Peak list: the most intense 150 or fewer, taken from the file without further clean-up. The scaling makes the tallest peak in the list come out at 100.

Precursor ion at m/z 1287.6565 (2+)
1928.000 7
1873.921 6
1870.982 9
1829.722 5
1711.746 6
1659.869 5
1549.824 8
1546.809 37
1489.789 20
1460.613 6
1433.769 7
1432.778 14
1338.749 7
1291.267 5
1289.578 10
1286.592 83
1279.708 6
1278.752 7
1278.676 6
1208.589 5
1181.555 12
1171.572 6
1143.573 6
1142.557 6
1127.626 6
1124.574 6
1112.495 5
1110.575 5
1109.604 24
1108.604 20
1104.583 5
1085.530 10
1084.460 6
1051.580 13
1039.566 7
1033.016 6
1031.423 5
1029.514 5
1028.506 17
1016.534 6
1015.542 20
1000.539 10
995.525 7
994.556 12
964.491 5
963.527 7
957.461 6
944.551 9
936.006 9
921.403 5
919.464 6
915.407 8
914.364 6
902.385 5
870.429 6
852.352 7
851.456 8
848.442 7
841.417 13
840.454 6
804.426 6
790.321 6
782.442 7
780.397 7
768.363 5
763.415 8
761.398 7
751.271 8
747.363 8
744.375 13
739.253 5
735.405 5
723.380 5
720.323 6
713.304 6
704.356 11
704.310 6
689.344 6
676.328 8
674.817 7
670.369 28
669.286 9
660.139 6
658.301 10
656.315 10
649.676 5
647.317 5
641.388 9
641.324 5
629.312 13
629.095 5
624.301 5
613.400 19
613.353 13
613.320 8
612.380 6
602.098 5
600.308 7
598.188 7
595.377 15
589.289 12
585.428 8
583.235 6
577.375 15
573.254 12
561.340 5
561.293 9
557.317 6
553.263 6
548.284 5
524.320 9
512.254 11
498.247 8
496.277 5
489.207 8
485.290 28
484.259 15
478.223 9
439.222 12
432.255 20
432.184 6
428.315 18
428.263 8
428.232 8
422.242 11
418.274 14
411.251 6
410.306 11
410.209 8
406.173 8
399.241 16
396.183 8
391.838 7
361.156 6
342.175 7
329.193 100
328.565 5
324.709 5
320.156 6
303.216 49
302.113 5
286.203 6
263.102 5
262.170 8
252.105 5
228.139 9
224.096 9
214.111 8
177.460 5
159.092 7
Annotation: 329.193 is y3, 428.263 is y4, 485.290 is y5, 613.353 is y7, 670.369 is y8, 840.454 is y10, 994.556 is y12, 1051.580 is y13, 1108.604 is y14, 1278.676 is y16, 1432.778 is y18, 1489.789 is y19, 1546.809 is y20, 1659.869 is y21, 1870.982 is y24, 936.006 is y24^2, 1928.000 is y25, 964.491 is y25^2, 647.317 is b8, 1028.506 is b13, 1085.530 is b14, 1142.557 is b15, 629.312 is b8-H2O, 1029.514 is b13 13C, 1109.604 is y14 13C
Ranking:
1. YGAAGGLGGPGGLGGPGGLGGPGGLGGAGVPGR, 90%
Modifications: none; Elemental formula: C111H176N36O35; Precursor error: -4.4 ppm; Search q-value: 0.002; Residues whose order the peaks leave open: Y1-G8, P10-G12, P16-G17, G18-L19, P22-G23, G24-L25, G27-A28, P31-R33

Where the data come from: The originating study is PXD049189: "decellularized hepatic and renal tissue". Organism: Mus musculus. The study characterizes the matrisome of mouse liver and kidney extracellular matrix scaffolds produced by a perfusion-based whole organ decellularization protocol. Decellularized liver scaffolds (ten, with technical replicates for five) and decellularized kidney pairs (three) were analysed by label-free shotgun proteomics to compare tissue-specific matrisome composition. Peptides were produced with trypsin as the protease. Data acquired on impact II.